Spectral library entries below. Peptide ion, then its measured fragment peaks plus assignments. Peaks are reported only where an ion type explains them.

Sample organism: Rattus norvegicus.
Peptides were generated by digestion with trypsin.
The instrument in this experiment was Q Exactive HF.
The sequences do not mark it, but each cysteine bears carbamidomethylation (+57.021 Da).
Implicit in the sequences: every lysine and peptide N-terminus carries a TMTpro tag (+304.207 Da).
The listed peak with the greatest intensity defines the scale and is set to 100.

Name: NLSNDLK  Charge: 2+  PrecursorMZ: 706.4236
305.215 9 intact tag
391.263 2 a1+
419.258 14 b1+
451.320 15 y1+
504.347 5 a2+
532.342 9 b2+
564.404 19 y2+
619.372 5 b3+
679.431 5 y3+
697.421 3 parent-H2O++
733.417 5 b4+
793.475 7 y4+
848.444 31 b5+
880.507 12 y5+
961.528 11 b6+
993.592 7 y6+
1411.845 100 parent+
Estimated probability: 0.99

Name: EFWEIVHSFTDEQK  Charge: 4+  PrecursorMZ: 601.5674
110.071 41 imm. H
120.081 17 imm. F
159.092 36 imm. W
225.098 8 int(HS)
305.215 18 intact tag
434.256 29 b1+
451.320 100 y1+
553.331 7 a2+
561.368 11 y2-H2O+
562.352 42 y2-NH3+
579.379 19 y2+
581.326 44 b2+
739.410 7 a3+
767.402 28 b3+
896.448 62 b4+
1009.532 46 b5+
1108.601 49 b6+
1245.660 23 b7+
1304.697 6 a8+
1314.681 19 b8-H2O+
1332.693 27 b8+
1461.749 10 b9-H2O+
1562.797 10 b10-H2O+
1677.823 11 b11-H2O+
1695.835 39 b11+
Estimated probability: 0.99

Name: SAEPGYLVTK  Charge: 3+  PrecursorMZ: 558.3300
136.076 35 imm. Y
155.082 4 int(PG)
305.215 8 intact tag
392.247 7 b1+
451.320 53 y1+
463.284 18 b2+
552.368 32 y2+
564.334 11 a3+
574.316 5 b3-H2O+
592.327 100 b3+
651.437 14 y3+
689.379 7 b4+
746.401 41 b5+
764.521 5 y4+
881.469 8 a6+
909.464 23 b6+
1022.549 4 b7+
Estimated probability: 0.99